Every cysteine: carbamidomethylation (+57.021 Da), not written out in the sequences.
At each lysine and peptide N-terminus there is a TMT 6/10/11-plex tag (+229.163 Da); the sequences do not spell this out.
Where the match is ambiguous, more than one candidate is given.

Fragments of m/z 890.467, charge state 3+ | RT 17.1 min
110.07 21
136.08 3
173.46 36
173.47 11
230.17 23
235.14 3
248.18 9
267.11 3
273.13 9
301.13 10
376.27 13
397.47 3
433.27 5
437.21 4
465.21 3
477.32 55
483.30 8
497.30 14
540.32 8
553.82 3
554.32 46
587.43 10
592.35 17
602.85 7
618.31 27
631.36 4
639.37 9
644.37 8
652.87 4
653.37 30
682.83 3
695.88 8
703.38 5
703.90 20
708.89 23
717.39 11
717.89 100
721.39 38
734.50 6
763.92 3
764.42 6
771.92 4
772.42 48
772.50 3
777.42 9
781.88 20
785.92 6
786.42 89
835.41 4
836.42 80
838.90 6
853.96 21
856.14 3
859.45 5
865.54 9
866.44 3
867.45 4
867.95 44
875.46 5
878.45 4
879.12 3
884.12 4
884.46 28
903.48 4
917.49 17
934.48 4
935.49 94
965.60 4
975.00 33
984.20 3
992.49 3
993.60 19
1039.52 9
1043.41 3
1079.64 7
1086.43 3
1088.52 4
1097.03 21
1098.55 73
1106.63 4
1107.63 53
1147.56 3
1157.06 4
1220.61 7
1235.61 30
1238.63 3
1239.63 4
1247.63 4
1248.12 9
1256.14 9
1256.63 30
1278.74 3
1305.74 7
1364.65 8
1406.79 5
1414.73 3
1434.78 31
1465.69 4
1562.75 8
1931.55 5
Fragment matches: [(717.89, "b8²⁺"), (935.49, "y6"), (786.42, "b9²⁺"), (836.42, "y5"), (1098.55, "y7"), (477.32, "y2"), (1107.63, "b5"), (554.32, "b5²⁺"), (867.95, "b10²⁺"), (721.39, "y4"), (975.00, "b12²⁺"), (1434.78, "b8"), (653.37, "b7²⁺"), (1235.61, "y8"), (884.46, "prec-H2O³⁺"), (618.31, "y8²⁺"), (230.17, "tag ion"), (708.89, "b8-H2O²⁺"), (1097.03, "b14²⁺"), (110.07, "immonium H"), (781.88, "y11²⁺"), (993.60, "b4"), (917.49, "b11²⁺"), (592.35, "y3"), (497.30, "b4²⁺"), (376.27, "y1"), (587.43, "b1"), (301.13, "internal-HY"), (1039.52, "b13²⁺"), (273.13, "internal-HY-CO"), (865.54, "b3"), (777.42, "b9-H2O²⁺"), (644.37, "b7-H2O²⁺"), (1364.65, "y9"), (1562.75, "y11"), (1305.74, "b7"), (1079.64, "a5"), (602.85, "b6²⁺"), (838.90, "y12²⁺"), (734.50, "b2"), (433.27, "b3²⁺"), (1406.79, "a8"), (703.38, "y4-H2O"), (965.60, "a4"), (1465.69, "y10"), (1088.52, "b14-NH3²⁺"), (682.83, "y9²⁺"), (1147.56, "b15²⁺"), (267.11, "internal-EH"), (136.08, "immonium Y"), (465.21, "internal-PTEH")]
Match: KFMQNPTEHYVDEDTK 99%
PTMs: only the fixed ones
Formula: C110[13C]12H188N25[15N]3O36S
Calculated monoisotopic mass: 2668.3775 Da
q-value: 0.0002
From protein: ATP-dependent RNA helicase SUB2 (CTHT_0012740, G0S189)
Location: 248-263
Neutral mass: 2668.379 Da
Stretches of unproven order: none

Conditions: The sample was prepared from Thermochaetoides thermophila. Sample conditions: strain: CGMCC 3.17990; material: mycelium; medium: CCM medium; time: 3 days growth; temperature: 30, 50 and 55 °C mixed in one TMT set; fraction: 14. Proteins were digested with trypsin. Recorded with HCD fragmentation (instrument: Q Exactive Plus).